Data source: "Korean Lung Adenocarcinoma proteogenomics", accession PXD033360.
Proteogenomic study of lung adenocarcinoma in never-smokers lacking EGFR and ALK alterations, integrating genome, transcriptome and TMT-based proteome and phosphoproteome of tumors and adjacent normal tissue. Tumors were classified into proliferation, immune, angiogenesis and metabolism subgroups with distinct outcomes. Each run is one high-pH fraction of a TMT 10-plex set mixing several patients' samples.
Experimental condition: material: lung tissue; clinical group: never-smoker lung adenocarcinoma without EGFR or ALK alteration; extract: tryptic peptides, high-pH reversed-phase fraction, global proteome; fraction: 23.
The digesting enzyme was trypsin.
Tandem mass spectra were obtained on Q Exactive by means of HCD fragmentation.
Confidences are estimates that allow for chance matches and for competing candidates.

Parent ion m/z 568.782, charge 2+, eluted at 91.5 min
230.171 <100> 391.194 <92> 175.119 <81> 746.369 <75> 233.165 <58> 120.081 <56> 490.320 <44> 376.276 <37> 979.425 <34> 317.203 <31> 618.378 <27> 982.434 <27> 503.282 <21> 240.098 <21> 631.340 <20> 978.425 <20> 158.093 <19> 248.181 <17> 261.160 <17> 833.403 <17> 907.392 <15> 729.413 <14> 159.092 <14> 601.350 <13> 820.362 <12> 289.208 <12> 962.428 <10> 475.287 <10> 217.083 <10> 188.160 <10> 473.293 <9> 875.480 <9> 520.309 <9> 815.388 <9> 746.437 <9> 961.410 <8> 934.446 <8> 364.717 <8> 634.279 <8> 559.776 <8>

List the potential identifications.
[+229.1629]-SWQDSER
Conf.: 0.99
Other possibilities: -

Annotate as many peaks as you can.
y1 +R = 175.119, y3 +SE = 391.194, y5 +QD = 634.279, y6 +W = 820.362, b1 +[+229.1629]-S = 317.203, b2 +W = 503.282, b3 +Q = 631.340, b4 +D = 746.369, b5 +S = 833.403, y1-17 = 158.093, b5-18 = 815.388, a1 = 289.208, a2 = 475.287, parent-18^2+ = 559.776, int(SE) = 217.083, W immonium = 159.092, intact tag = 230.171

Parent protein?
Integrator complex subunit 13 (INTS13, Q9NVM9), residues 596 to 602.

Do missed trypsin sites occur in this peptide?
Missed cleavages: none.